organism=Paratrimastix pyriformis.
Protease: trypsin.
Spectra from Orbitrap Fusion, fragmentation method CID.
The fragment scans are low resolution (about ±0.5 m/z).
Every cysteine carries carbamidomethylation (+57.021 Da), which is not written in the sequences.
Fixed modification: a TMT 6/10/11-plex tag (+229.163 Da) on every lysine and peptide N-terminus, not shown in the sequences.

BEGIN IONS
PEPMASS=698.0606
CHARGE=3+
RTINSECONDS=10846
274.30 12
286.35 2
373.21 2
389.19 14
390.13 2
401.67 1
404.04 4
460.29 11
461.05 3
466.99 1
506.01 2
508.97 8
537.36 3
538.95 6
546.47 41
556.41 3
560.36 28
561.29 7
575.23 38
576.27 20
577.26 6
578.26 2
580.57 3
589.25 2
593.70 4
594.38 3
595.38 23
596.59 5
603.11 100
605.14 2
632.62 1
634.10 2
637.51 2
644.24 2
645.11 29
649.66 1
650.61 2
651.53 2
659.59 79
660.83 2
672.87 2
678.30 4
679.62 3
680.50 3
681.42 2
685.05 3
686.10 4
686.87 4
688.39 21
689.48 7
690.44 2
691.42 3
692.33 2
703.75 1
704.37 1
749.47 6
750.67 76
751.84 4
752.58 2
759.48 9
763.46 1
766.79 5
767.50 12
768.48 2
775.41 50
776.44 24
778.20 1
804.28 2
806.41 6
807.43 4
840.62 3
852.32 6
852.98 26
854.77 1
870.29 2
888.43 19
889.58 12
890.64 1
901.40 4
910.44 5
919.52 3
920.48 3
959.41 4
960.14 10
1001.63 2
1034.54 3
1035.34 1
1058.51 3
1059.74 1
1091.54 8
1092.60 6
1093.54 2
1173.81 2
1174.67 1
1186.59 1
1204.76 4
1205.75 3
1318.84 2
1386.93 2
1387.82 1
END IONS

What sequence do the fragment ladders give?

Precursor: m/z 698.0606; charge: 3+; neutral mass: 2091.160 Da.

The y series is read from the C-terminus and starts from water plus a proton (19.018):
y2 274.30: +255.28 = possibly R + V
y3 389.19: +114.89 = D
y4 575.23: +186.04 = W
y5 688.39: +113.16 = L/I
y6 775.41: +87.02 = S
y7 888.43: +113.02 = L/I
y8 1001.63: +113.20 = L/I
y9 1058.51: +56.88 = G
From the last y ion to the whole peptide (MH+): 1033.66 = unidentified residues

From the N-terminus, the b series, with one proton (1.007) as its origin:
b? 678.30: +677.29 = unidentified residues
b? 749.47: +71.17 = A
b? 806.41: +56.94 = G
b? 919.52: +113.11 = L/I
b? 1034.54: +115.02 = D
b? 1091.54: +57.00 = G
b? 1204.76: +113.22 = L/I

Partial sequence: <gap 677.29>AGLDGLLSLWD<gap 255.28>. Mass does not tell L from I, so L stands for either.

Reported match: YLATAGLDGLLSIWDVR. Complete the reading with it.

[+229.1629]-YLAT weighs 677.395, for the gap of 677.29.
VR weighs 255.170, for the gap of 255.28.
Whole peptide: calculated 2091.157 Da, measured 2091.160.

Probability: 99%
Peak annotations: y2 +VR = 274.30; y3 +D = 389.19; y4 +W = 575.23; y5 +I = 688.39; y6 +S = 775.41; y7 +L = 888.43; y8 +L = 1001.63; y9 +G = 1058.51; b4 = 678.30; b5 +A = 749.47; b6 +G = 806.41; b7 +L = 919.52; b7++ = 460.29; b8 +D = 1034.54; b9 +G = 1091.54; b9++ = 546.47; b10 +L = 1204.76; b10++ = 603.11; b11++ +L = 659.59; b13++ +SI = 759.48; b8-H2O++ = 508.97; b9-H2O++ = 537.36; b13-H2O++ = 750.67; y3 iso1 = 390.13; y5 iso1 = 689.48; y6 iso1 = 776.44; b6 iso1 = 807.43; y7 iso1 = 889.58; b8 iso1 = 1035.34; b9 iso1 = 1092.60; b10 iso1 = 1205.75